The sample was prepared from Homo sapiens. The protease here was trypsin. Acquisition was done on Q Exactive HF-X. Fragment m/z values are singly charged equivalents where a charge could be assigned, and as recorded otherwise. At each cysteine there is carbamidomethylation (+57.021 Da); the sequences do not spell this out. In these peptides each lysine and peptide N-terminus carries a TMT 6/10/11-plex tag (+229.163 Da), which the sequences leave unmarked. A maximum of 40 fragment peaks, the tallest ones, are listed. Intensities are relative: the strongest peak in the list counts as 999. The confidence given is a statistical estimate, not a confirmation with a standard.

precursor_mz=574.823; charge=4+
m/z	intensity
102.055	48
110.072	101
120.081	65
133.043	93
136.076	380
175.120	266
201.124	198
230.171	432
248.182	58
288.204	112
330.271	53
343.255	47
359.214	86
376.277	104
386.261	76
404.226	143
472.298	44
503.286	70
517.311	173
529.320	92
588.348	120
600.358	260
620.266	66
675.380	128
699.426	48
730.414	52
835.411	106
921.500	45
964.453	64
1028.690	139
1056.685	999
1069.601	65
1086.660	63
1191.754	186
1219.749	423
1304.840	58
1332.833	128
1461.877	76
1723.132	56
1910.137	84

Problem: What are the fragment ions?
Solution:
mz,ion
175.120,y1
404.226,y3
517.311,y4
588.348,y5
675.380,y6
835.411,y7
964.453,y8
359.214,b1
472.298,b2
529.320,b3
600.358,b4
699.426,b5
1056.685,b6
1219.749,b7
1332.833,b8
1461.877,b9
1028.690,a6
1191.754,a7
1304.840,a8
102.055,E immonium
133.043,C(cam) immonium
136.076,Y immonium
230.171,intact tag

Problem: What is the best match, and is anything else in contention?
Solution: {"EIGAVKYLECSALTQR": "99%"}

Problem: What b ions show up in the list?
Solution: b1, b2, b3, b4, b5, b6, b7, b8 and b9.

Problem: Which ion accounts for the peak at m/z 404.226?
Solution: m/z 404.226: y3, the last 3 residues (TQR), charge 1+.

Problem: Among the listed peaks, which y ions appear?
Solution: y1, y3, y4, y5, y6, y7 and y8.